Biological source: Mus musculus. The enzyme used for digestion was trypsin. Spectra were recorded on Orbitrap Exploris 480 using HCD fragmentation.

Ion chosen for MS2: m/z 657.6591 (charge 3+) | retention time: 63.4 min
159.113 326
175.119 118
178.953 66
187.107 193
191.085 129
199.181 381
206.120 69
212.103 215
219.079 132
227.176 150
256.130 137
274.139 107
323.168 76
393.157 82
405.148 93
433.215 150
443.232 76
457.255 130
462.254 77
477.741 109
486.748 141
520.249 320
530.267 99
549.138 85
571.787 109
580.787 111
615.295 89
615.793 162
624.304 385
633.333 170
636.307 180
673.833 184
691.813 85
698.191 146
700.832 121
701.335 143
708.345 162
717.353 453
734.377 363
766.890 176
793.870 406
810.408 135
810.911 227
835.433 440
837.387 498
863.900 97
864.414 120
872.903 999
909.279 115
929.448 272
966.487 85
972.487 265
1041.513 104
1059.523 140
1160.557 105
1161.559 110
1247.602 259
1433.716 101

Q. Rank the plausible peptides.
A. ILASWEENDRVQSGGGPR
Est. probability: 99%
Other contenders: none found

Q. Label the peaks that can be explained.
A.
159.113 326 unknown
175.119 118 y1
178.953 66 unknown
187.107 193 unknown
191.085 129 unknown
199.181 381 a2
206.120 69 unknown
212.103 215 int GGP
219.079 132 unknown
227.176 150 b2
256.130 137 unknown
274.139 107 unknown
323.168 76 unknown
393.157 82 unknown
405.148 93 unknown
433.215 150 unknown
443.232 76 y5
457.255 130 y9++
462.254 77 unknown
477.741 109 unknown
486.748 141 unknown
520.249 320 unknown
530.267 99 y6
549.138 85 unknown
571.787 109 y11++
580.787 111 unknown
615.295 89 unknown
615.793 162 unknown
624.304 385 unknown
633.333 170 unknown
636.307 180 y12++
673.833 184 unknown
691.813 85 unknown
698.191 146 unknown
700.832 121 y13++
701.335 143 y13++ M+1
708.345 162 unknown
717.353 453 unknown
734.377 363 unknown
766.890 176 unknown
793.870 406 y14++
810.408 135 unknown
810.911 227 unknown
835.433 440 unknown
837.387 498 y15++
863.900 97 y16-H2O++
864.414 120 unknown
872.903 999 y16++
909.279 115 unknown
929.448 272 y17++
966.487 85 unknown
972.487 265 unknown
1041.513 104 unknown
1059.523 140 unknown
1160.557 105 unknown
1161.559 110 unknown
1247.602 259 unknown
1433.716 101 unknown

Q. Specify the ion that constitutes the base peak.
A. The ion y16++ gives the peak at m/z 872.903; it corresponds to the last 16 residues (ASWEENDRVQSGGGPR), charge 2+.

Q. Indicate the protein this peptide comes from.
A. Serine/threonine-protein phosphatase 6 regulatory subunit 1 (Ppp6r1, Q7TSI3), residues 443 to 460.

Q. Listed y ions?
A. y1, y5, y6, y9, y11, y12, y13, y14, y15, y16 and y17.

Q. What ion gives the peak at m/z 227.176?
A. Ion b2 is the peak at m/z 227.176: the first 2 residues (IL), charge 1+.